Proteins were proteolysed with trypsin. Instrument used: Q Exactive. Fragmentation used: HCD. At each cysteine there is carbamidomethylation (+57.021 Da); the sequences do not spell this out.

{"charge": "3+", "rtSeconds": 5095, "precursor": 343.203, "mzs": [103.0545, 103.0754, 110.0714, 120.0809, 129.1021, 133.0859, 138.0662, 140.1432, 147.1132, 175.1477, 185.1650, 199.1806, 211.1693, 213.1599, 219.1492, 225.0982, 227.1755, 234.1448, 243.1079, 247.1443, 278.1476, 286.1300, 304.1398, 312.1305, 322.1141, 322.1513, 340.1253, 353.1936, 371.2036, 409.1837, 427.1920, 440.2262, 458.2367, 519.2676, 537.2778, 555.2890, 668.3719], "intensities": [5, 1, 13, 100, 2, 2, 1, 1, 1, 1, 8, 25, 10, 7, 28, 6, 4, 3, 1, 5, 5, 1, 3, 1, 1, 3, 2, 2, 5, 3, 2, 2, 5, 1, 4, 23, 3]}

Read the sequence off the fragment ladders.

A neutral mass of 1026.587 Da follows from the precursor at m/z 343.203 with charge 3+.

The y-ion series, read from the C-terminus, with a start of 19.018 (water plus a proton):
y1 147.1132: +128.0954 = K
y2 234.1448: +87.0316 = S
y3 371.2036: +137.0588 = H
y4 458.2367: +87.0331 = S
y5 555.2890: +97.0523 = P
y6 668.3719: +113.0829 = L/I
The gap from the last y ion to the whole peptide (MH+) is 359.22, which corresponds to a gap, left open

So far the sequence reads <gap 359.22>LPSHSK, with masses in place of the unread parts. Mass does not tell L from I, so L stands for either.

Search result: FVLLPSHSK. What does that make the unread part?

359.22 = FVL (calculated 359.221)
Whole peptide: calculated 1026.586 Da, measured 1026.587.

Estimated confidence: 0.99
What each peak is:
110.0714	immonium H
120.0809	immonium F
129.1021	y1-H2O
147.1132	y1
185.1650	internal VL-CO
199.1806	internal LL-CO
213.1599	internal VL
219.1492	a2
225.0982	internal SH
227.1755	internal LL
234.1448	y2
247.1443	b2
278.1476	y5++
304.1398	internal PSH-H2O
312.1305	internal SHS
322.1513	internal PSH
353.1936	y3-H2O
371.2036	y3
409.1837	internal PSHS
440.2262	y4-H2O
458.2367	y4
537.2778	y5-H2O
555.2890	y5
668.3719	y6